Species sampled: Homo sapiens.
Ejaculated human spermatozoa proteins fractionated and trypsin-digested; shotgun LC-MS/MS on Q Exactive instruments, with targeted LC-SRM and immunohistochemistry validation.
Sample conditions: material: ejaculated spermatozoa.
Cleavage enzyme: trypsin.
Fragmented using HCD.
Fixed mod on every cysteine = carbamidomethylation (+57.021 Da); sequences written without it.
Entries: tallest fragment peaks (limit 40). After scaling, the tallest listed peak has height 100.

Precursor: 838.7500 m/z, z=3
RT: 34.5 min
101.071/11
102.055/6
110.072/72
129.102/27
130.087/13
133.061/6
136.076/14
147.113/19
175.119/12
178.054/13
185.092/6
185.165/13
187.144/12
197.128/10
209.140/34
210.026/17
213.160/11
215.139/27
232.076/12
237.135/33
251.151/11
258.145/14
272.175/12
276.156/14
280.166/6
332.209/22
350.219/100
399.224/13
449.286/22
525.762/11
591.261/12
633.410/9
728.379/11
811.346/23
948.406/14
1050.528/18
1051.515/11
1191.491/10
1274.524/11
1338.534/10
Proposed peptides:
1. VLHVLADTLTLM[Oxidation]NEHGYGEEEK (0.90)
Precursor error: +6.9 ppm | Matched intensity: 80% | Bonds covered: 11 of 21 | Order taken from the database: V1-L2, L5-A6, D7-L11, N13-E14, G16-Y17, G18-E20
Fragment matches: b3 (350.219), immonium H (110.072), internal HV-CO (209.140), internal HV (237.135), internal TL (215.139), y1-H2O (129.102), y7 (811.346), b3-H2O (332.209), b4 (449.286), y1 (147.113), immonium Y (136.076), y2-H2O (258.145), y8 (948.406), y2 (276.156), internal VLAD (399.224), y1-NH3 (130.087), a2 (185.165), internal TL-CO (187.144), y5 (591.261), internal LH (251.151), b2 (213.160), y11-CH4SO (1274.524), internal TL-H2O (197.128), y10 (1191.491), y11 (1338.534), b6 (633.410), immonium E (102.055)